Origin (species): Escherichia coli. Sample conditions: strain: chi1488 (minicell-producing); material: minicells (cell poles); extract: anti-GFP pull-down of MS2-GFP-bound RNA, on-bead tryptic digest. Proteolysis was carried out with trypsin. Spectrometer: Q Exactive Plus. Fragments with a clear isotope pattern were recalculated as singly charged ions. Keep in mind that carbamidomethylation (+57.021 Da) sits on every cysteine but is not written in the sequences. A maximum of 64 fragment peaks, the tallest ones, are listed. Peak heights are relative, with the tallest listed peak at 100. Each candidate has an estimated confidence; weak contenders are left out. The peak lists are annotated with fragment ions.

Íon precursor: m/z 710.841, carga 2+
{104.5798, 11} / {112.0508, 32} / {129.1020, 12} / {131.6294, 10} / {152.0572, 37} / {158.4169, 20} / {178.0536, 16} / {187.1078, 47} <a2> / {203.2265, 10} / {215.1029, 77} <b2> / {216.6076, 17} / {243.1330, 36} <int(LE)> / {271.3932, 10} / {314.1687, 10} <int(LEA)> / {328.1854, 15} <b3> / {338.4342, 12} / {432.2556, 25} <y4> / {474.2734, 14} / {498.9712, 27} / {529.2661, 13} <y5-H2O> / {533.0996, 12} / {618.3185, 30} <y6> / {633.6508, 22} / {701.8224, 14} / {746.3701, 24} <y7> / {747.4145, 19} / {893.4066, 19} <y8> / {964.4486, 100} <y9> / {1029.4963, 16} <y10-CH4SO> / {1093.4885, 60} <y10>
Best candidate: DVLEAM(+15.99)QADSGIR
Chance of being right: 99%
Modified residues: oxidation on M6; Elemental formula: C57H97N17O23S; Calculated mass: 1419.6664 Da; Matched intensity: 62%; Protein's organism: Escherichia coli; Order not fixed by the main ion series: D1-V2, A8-D9, S10-R13